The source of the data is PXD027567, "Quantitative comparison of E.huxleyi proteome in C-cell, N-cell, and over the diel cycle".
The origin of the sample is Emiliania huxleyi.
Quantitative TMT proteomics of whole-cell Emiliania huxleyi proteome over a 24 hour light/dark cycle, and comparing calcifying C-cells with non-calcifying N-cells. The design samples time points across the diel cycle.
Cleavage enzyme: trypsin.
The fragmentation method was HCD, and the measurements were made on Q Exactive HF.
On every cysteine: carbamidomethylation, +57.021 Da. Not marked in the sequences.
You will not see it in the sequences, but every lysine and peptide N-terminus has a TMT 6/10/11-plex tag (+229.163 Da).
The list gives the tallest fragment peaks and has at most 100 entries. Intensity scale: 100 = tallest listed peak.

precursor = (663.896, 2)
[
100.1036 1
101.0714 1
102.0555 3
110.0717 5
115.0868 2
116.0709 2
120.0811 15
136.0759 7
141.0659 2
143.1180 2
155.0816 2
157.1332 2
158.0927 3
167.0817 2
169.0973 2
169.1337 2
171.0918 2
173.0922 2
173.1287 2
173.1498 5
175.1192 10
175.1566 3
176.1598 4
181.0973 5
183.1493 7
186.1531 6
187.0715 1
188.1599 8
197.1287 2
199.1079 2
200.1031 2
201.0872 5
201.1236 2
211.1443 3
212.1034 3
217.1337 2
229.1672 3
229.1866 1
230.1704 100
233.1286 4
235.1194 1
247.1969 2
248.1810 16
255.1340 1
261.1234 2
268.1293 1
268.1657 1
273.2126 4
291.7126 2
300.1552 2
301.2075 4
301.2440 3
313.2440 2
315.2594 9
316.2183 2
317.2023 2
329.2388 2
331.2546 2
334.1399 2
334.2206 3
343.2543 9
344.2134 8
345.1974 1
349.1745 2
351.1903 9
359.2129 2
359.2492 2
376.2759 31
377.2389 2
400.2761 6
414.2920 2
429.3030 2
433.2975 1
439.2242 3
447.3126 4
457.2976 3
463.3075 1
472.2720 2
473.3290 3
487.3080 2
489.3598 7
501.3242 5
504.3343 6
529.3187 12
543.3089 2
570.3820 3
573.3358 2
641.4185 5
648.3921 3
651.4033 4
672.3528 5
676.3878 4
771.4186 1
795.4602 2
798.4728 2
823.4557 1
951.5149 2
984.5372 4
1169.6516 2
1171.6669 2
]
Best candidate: LGEFFQK (confidence 0.99)
PTMs: only the fixed ones
Elemental formula: C58[13C]8H101N11[15N]2O15
Monoisotopic mass: 1325.7749 Da
Explained intensity: 48%
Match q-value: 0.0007
Order taken from the database: none
Assignments:
immonium Q 101.0714
immonium E 102.0555
immonium F 120.0811
intact tag 230.1704
a1 315.2594
internal GEF 334.1399
b1 343.2543
y1-NH3 359.2492
y1 376.2759
b2 400.2761
y2-NH3 487.3080
a3 501.3242
y2 504.3343
b3 529.3187
a4 648.3921
y3 651.4033
b4 676.3878
a5 795.4602
y4 798.4728
b5 823.4557
b6 951.5149
y6 984.5372